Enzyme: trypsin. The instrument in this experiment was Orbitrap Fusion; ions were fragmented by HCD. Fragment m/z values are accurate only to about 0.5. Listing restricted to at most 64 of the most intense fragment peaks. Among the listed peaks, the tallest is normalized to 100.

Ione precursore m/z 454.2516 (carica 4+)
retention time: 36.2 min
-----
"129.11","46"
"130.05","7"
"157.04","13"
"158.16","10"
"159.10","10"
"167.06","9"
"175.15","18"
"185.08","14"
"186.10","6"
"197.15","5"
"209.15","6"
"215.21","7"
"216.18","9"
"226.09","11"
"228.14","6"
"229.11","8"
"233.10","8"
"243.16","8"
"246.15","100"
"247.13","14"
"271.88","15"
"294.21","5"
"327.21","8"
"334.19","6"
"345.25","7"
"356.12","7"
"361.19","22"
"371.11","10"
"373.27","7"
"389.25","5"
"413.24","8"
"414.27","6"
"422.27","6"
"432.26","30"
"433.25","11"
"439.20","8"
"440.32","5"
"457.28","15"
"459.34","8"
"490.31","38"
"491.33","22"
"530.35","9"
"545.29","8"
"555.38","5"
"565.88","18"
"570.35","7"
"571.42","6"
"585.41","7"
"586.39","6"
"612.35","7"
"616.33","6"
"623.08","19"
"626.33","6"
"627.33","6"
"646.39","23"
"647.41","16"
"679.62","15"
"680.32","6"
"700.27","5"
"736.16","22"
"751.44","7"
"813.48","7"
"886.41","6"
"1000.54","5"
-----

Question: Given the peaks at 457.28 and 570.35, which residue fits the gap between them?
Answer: With a residue mass of 113.08, leucine or isoleucine (L/I) matches the gap of 113.07.

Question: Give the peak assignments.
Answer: 175.15 -> y1, 246.15 -> y2, 361.19 -> y3, 432.26 -> y4, 545.29 -> y5, 616.33 -> y6, 530.35 -> y10²⁺, 565.88 -> y11²⁺, 623.08 -> y12²⁺, 679.62 -> y13²⁺, 736.16 -> y14²⁺, 216.18 -> b2, 457.28 -> b4, 570.35 -> b5, 157.04 -> y1-H2O, 228.14 -> y2-H2O, 327.21 -> b3-NH3, 439.20 -> b4-H2O, 433.25 -> y4+i

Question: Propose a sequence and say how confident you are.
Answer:
* TNKLINAGRETALADAR, 0.99

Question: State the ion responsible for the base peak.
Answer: The peak at m/z 246.15 belongs to y2, i.e. the last 2 residues (AR), charge 1+.

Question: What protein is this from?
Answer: Thiol-disulfide isomerase (NS258_17475, A0A147J4I1, Sphingomonas sanguinis), residues 138 to 154 (shared; other genes: 2).

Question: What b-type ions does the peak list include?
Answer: b2, b4 and b5.